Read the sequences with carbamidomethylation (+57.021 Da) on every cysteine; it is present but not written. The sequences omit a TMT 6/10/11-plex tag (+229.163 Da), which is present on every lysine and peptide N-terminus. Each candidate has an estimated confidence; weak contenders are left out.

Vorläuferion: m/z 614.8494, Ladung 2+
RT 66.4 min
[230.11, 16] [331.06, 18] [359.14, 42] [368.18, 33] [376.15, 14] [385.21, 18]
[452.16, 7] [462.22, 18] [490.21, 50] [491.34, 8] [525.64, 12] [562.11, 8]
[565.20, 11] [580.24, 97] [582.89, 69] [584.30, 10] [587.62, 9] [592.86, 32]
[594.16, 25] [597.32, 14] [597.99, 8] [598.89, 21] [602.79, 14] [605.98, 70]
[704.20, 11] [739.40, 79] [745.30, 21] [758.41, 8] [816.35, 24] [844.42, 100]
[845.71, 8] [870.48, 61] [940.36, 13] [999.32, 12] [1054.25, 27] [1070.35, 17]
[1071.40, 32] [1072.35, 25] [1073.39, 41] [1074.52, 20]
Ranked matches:
1. EMPTGVPLR	0.99
Chemical formula: C51[13C]4H94N13[15N]O15S
Calculated monoisotopic mass: 1227.6848 Da
Error: -0.5 ppm
Share of listed intensity explained: 46%
Backbone bonds with an ion: 4 of 8
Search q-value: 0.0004
From protein: Diamine oxidase [copper-containing] (Aoc1, Q8JZQ5)
Location: 420-428
Peak labels: 331.06 a1 | 359.14 b1 | 368.18 y3-NH3 | 385.21 y3 | 462.22 a2 | 490.21 b2 | 491.34 b2 isotope | 605.98 parent-H2O(2+) | 739.40 y7 | 745.30 b5 | 844.42 b6 | 870.48 y8

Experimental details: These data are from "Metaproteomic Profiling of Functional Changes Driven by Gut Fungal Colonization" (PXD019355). This sample is of Mus musculus origin. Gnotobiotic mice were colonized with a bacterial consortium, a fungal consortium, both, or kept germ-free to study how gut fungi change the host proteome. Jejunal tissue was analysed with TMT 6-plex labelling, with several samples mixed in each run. Digestion: trypsin. Instrument used: Orbitrap Fusion Lumos. Fragmentation used: CID. MS2 resolution: low (0.5 m/z tolerance).